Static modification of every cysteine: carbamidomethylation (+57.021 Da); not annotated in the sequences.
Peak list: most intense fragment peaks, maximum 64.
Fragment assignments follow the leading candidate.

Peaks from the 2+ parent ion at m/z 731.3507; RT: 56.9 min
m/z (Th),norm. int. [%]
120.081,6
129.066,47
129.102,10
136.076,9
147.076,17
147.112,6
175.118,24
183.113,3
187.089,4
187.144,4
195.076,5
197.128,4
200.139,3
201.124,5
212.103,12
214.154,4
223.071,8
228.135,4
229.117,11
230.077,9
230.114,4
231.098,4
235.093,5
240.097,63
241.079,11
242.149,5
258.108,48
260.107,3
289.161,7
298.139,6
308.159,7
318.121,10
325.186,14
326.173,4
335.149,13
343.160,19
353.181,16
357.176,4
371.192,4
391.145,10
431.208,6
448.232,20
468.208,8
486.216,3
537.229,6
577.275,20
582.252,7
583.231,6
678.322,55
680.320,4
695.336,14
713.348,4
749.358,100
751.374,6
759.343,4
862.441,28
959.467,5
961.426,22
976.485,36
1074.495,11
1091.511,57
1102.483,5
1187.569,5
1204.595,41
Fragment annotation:
  175.118 y1 +R
  335.149 y2 +C
  448.232 y3 +L
  577.275 y4 +E
  678.322 y5 +T
  749.358 y6 +A
  862.441 y7 +L
  976.485 y8 +N
  1091.511 y9 +D
  1204.595 y10 +I
  258.108 b2 +EQ
  371.192 b3 +I
  486.216 b4 +D
  713.348 b6 +NL
  318.121 y2-NH3
  431.208 y3-NH3
  959.467 y8-NH3
  1074.495 y9-NH3
  1187.569 y10-NH3
  240.097 b2-H2O
  241.079 b2-NH3
  353.181 b3-H2O
  468.208 b4-H2O
  582.252 b5-H2O
  583.231 b5-NH3
  695.336 b6-H2O
  230.114 a2
  200.139 int. NL-CO
  201.124 int. ID-CO
  214.154 int. QI-CO
  228.135 int. NL
  229.117 int. ID
  230.077 int. DN
  231.098 int. TE
  242.149 int. QI
  343.160 int. IDN
  357.176 int. QID
Best match: EQIDNLATELCR
Reliability: 99%
Alternatives: n/a
PTMs: only the fixed ones
Calculated mass: 1460.6929 Da
Cleavages seen: 10 of 11
From protein: SNARE-associated protein Snapin (Snapin, Q9Z266)
Taxon: Mus musculus

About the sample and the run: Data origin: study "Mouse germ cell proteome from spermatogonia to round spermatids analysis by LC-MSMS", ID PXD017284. The sample material stems from Mus musculus. Sample details: material: male germ cells; time: round spermatids; fraction: fraction 1. Proteolytic enzyme: trypsin. Tandem mass spectra were obtained on Q Exactive HF by means of HCD fragmentation.